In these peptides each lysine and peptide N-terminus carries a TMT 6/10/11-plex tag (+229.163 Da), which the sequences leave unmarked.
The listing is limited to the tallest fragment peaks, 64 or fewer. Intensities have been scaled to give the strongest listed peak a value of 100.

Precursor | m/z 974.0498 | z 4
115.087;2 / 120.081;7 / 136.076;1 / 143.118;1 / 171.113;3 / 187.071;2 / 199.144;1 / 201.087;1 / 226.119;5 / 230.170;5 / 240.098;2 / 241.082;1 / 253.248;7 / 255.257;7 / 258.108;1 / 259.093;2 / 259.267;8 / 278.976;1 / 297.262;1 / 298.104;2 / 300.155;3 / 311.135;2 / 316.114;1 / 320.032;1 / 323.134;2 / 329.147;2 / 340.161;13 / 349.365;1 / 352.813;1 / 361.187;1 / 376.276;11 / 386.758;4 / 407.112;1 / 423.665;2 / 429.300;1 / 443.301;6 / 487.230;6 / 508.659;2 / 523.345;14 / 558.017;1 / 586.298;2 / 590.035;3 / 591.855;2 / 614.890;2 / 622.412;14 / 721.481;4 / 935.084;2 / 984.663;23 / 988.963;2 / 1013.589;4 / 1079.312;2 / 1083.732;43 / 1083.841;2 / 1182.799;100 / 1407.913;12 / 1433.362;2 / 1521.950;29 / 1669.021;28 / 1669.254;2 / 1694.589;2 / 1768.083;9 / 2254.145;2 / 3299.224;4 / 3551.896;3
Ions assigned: 1182.799 (b7); 1083.732 (b6); 1521.950 (b10); 1669.021 (b11); 984.663 (b5); 523.345 (y2); 622.412 (y3); 340.161 (internal PQN); 1407.913 (b9); 376.276 (y1); 1768.083 (b12); 120.081 (immonium F); 443.301 (b4(2+)); 487.230 (internal PQNF); 226.119 (internal PQ); 230.170 (tag ion); 721.481 (y4); 386.758 (b3(2+)); 1013.589 (y6); 300.155 (internal VAE); 171.113 (internal VA); 187.071 (internal GE); 586.298 (internal PQNFV); 311.135 (internal AEQ-18); 298.104 (internal GEE-18); 240.098 (internal EQ-18); 259.093 (internal EE); 329.147 (internal AEQ); 201.087 (internal AE); 136.076 (immonium Y); 241.082 (internal EE-18); 361.187 (internal NFV); 258.108 (internal EQ); 316.114 (internal GEE); 143.118 (internal VA-28); 199.144 (internal VV)
Best match: KGQLVVVPQNFVVAEQAGEEEGLEYVVFK
Estimated confidence: firm
Modified residues: only the fixed ones | Molecular formula: C171[13C]12H289N38[15N]3O51 | Calculated mass: 3892.1595 Da | Precursor error: +2.7 ppm | Explained intensity: 84% | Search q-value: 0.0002 | Measured neutral mass: 3892.170 Da

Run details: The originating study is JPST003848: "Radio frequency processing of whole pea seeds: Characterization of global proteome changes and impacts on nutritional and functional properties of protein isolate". Organism(s): Lathyrus oleraceus subsp. oleraceus. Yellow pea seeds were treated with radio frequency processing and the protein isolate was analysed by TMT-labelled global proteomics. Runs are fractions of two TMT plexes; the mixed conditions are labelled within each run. Digested with trypsin. MS/MS acquired on Q Exactive.